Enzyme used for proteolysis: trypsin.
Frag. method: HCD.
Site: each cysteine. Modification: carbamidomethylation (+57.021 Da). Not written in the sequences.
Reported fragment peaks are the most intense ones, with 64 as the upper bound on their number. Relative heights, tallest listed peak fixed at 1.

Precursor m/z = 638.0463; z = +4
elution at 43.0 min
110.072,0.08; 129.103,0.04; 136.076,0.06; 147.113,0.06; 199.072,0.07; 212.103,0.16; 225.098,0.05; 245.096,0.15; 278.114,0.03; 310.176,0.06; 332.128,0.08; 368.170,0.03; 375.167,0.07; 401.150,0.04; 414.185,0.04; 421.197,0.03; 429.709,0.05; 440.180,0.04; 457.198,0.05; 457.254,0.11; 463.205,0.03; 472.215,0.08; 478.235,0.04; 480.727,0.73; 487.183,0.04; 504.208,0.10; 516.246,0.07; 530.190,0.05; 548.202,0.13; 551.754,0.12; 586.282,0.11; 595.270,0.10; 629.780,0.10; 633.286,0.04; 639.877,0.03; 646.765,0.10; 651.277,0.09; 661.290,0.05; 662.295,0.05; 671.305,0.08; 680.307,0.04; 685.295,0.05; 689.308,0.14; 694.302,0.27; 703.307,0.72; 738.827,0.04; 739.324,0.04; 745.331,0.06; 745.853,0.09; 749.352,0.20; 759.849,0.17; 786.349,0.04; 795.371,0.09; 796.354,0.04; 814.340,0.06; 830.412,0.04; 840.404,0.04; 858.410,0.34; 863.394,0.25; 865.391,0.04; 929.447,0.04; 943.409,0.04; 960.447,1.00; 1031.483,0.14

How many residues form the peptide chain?
Number of residues: 21.

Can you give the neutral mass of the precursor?
The calculation (m/z − 1.00728) × 4 returns 2548.156 Da.

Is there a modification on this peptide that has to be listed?
Yes. The peptide carries the following: oxidation on M9.

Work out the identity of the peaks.
* 110.072 = imm(H)
* 129.103 = y1-18
* 136.076 = imm(Y)
* 147.113 = y1
* 212.103 = internal PN
* 225.098 = b2
* 245.096 = internal PM[Oxidation]
* 278.114 = internal YN
* 310.176 = y2
* 332.128 = internal PM[Oxidation]S
* 368.170 = b9^3
* 375.167 = internal PNY
* 421.197 = b7-17^2
* 429.709 = b7^2
* 440.180 = internal YEF
* 472.215 = y7-17^2
* 478.235 = b8^2
* 480.727 = y7^2
* 504.208 = internal PNYE
* 516.246 = y8^2
* 548.202 = internal PM[Oxidation]SSE
* 551.754 = b9^2
* 586.282 = y4
* 595.270 = b10^2
* 629.780 = b11-18^2
* 651.277 = internal PNYEF
* 661.290 = internal PM[Oxidation]SSEI
* 694.302 = b12-18^2
* 703.307 = b12^2
* 745.331 = b6
* 749.352 = y5
* 759.849 = b13^2
* 795.371 = b14^2
* 814.340 = internal PNYEFY
* 830.412 = a7
* 840.404 = b7-18
* 858.410 = b7
* 863.394 = y6
* 960.447 = y7
* 1031.483 = y8

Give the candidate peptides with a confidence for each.
HSDKYNIPM[Oxidation]SSEIAPNYEFYK [confident, 99%]

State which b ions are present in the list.
b2, b6, b7, b8, b9, b10, b12, b13 and b14.

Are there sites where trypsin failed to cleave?
Total missed: 1 (after K4).

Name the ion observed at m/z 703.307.
The ion b12^2 accounts for m/z 703.307: the first 12 residues (HSDKYNIPMSSE), charge 2+.